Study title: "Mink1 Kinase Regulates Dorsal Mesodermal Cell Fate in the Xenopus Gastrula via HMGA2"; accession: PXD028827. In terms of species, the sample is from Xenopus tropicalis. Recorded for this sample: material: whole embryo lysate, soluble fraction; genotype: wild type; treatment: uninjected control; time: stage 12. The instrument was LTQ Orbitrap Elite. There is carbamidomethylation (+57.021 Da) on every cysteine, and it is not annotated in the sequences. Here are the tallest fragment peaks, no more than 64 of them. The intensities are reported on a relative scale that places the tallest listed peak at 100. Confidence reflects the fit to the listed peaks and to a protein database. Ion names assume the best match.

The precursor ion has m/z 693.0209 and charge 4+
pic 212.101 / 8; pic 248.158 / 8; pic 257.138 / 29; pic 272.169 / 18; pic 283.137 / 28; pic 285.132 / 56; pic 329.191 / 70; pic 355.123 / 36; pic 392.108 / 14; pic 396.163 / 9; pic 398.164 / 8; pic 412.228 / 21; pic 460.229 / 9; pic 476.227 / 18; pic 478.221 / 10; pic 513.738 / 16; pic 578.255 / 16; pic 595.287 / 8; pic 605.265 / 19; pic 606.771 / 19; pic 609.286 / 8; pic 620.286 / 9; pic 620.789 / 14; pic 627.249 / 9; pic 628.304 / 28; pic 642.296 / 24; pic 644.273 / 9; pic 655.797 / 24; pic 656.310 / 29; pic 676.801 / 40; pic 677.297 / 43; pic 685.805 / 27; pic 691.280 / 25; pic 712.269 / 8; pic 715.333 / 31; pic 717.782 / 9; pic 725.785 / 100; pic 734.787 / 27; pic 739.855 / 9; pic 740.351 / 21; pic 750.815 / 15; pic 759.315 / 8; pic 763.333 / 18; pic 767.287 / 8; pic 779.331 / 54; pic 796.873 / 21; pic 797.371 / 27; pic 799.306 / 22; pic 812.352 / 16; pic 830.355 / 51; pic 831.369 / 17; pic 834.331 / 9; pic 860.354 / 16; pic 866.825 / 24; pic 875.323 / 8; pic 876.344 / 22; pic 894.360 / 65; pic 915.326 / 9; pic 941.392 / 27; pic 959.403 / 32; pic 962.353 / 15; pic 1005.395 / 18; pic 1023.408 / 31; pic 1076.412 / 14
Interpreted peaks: 257.138: a2, 272.169: y2, 285.132: b2, 329.191: y3, 396.163: b3-H2O, 412.228: y4-CH4SO, 476.227: y4, 478.221: b9-H3PO4++, 513.738: b10-H3PO4++, 578.255: b11-H3PO4++, 605.265: y5, 606.771: b12-H3PO4++, 627.249: b11++, 628.304: y6-CH4SO, 642.296: b13-H3PO4++, 685.805: b14-H3PO4++, 691.280: b13++, 715.333: y7-CH4SO, 725.785: b14-H2O++, 734.787: b14++, 759.315: b15-H3PO4++, 779.331: y7, 797.371: b7-H3PO4, 799.306: b15-H2O++, 830.355: y8-CH4SO, 831.369: y8-CH4SO M+1, 876.344: y8-H2O, 894.360: y8, 959.403: y9-CH4SO, 1005.395: y9-H2O, 1023.408: y9
Best candidate: HFES(ph)TGRASAEGASM(ox)MEDSSEM(ox)GPR (likely, 75%); else HFES(ph)TGRASAEGASMM(ox)EDSSEM(ox)GPR (long shot, 15%); else HFESTGRAS(ph)AEGASMM(ox)EDSSEM(ox)GPR (long shot, 5%)
Measured neutral mass: 2768.054 Da